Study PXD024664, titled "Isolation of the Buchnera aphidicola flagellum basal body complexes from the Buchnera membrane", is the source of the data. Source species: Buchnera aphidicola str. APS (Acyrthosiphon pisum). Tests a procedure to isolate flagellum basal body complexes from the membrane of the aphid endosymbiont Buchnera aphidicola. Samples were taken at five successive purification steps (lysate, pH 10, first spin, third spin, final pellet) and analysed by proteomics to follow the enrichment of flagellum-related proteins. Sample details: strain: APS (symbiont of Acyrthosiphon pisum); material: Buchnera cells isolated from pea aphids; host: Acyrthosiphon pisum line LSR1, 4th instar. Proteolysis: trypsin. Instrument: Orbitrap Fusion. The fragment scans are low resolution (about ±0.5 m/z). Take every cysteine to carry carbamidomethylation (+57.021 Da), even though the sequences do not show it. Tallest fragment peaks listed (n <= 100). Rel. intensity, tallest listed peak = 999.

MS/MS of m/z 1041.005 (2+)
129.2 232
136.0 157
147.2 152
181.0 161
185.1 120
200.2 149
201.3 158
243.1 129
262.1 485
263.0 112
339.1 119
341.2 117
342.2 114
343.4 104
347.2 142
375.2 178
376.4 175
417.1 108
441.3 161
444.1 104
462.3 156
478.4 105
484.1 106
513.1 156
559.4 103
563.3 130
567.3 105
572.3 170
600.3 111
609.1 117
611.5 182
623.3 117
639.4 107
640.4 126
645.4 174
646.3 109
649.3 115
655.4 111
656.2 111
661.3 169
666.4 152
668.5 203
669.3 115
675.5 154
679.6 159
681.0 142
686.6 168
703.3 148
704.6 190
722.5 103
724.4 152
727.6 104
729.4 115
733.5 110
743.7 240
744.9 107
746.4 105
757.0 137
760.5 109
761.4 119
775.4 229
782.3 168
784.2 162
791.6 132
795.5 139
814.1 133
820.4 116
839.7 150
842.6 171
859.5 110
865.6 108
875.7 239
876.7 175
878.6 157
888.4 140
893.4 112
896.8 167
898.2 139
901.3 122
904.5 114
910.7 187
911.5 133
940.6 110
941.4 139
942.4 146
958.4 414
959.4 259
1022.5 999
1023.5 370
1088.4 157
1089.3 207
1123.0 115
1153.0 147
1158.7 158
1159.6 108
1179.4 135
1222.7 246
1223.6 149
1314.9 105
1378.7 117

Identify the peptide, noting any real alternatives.
* NM[Oxidation]LSQLGVSIPSNTNM[Oxidation]NTK, probability 99%

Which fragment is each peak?
129.2 y1-H2O | 147.2 y1 | 262.1 b2 | 347.2 a3 | 375.2 b3 | 444.1 b4-H2O | 462.3 b4 | 572.3 b5-H2O | 623.3 y5 | 703.3 b6 | 724.4 y6 | 760.5 b7 | 842.6 b8-NH3 | 859.5 b8 | 1022.5 y9 | 1023.5 y9 isotope | 1222.7 y11 | 1223.6 y11 isotope | 1378.7 y13

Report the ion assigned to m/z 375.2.
For m/z 375.2, the assignment is b3: the first 3 residues (NML), charge 1+.

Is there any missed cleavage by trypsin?
No missed cleavages.

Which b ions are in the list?
b2, b3, b4, b6, b7 and b8.

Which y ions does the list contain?
y1, y5, y6, y9, y11 and y13.